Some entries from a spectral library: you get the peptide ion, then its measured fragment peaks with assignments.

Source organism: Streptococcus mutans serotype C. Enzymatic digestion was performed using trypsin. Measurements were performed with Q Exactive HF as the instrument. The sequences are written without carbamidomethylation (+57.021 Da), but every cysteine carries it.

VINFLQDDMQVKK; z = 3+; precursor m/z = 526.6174
110.072 ... 20
120.081 ... 65 Imm-F
129.102 ... 54 y1-H2O
130.065 ... 8
130.087 ... 17 y1-NH3
136.076 ... 22
143.118 ... 25
147.113 ... 23 y1
166.218 ... 5
185.165 ... 100 a2
199.181 ... 55
209.104 ... 7
213.160 ... 20 b2
217.279 ... 33
221.129 ... 29
227.175 ... 8
228.135 ... 26
233.164 ... 9
234.123 ... 60
242.152 ... 10
245.092 ... 6
249.123 ... 10
257.126 ... 6
262.119 ... 27
275.208 ... 7 y2
303.676 ... 26
327.202 ... 7 b3
343.122 ... 17
374.274 ... 6 y3
375.204 ... 30 internal INF
456.201 ... 8
569.290 ... 7
633.374 ... 11 y5
642.359 ... 6
697.348 ... 19
706.358 ... 8
741.423 ... 10
748.394 ... 7 y6
805.421 ... 8
807.398 ... 11
808.391 ... 30
825.406 ... 83
860.517 ... 7
863.427 ... 31 y7
938.486 ... 25
974.461 ... 21 y8-NH3
991.482 ... 39 y8
1104.573 ... 33 y9
Estimated probability: 99%

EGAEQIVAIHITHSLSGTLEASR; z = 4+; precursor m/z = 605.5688
169.133 ... 12
173.092 ... 9
175.119 ... 11 y1
183.149 ... 25
185.165 ... 14
197.128 ... 13
200.139 ... 25
201.086 ... 13
211.143 ... 20
212.103 ... 11
213.087 ... 12
216.617 ... 16
228.133 ... 16
231.097 ... 17
240.097 ... 19 b3-H2O
241.082 ... 12
258.107 ... 14 b3
259.091 ... 13
286.176 ... 10
303.662 ... 13
310.175 ... 26
310.213 ... 15
322.187 ... 9 internal AIH
325.223 ... 15
333.187 ... 19 y3
369.139 ... 33 b4-H2O
372.176 ... 9
382.203 ... 14
400.219 ... 11
438.306 ... 31
439.218 ... 14
440.213 ... 16
446.243 ... 33
453.270 ... 9
462.228 ... 24 y4
468.209 ... 16
492.257 ... 18
512.712 ... 13
513.302 ... 14
552.349 ... 10
564.280 ... 9
568.259 ... 24
575.312 ... 12 y5
582.311 ... 18
665.438 ... 15
681.343 ... 49
733.386 ... 17 y7
754.889 ... 13 y14²⁺
792.419 ... 32
794.427 ... 31
810.434 ... 9
812.336 ... 11
820.413 ... 53 y8
846.955 ... 14 y16²⁺
891.480 ... 100
896.487 ... 13 y17²⁺
905.501 ... 13
927.364 ... 18
933.500 ... 17 y9
1020.528 ... 18 y10
1024.424 ... 41
1157.579 ... 9 y11
1200.677 ... 14
1258.633 ... 17 y12
Estimated probability: 99%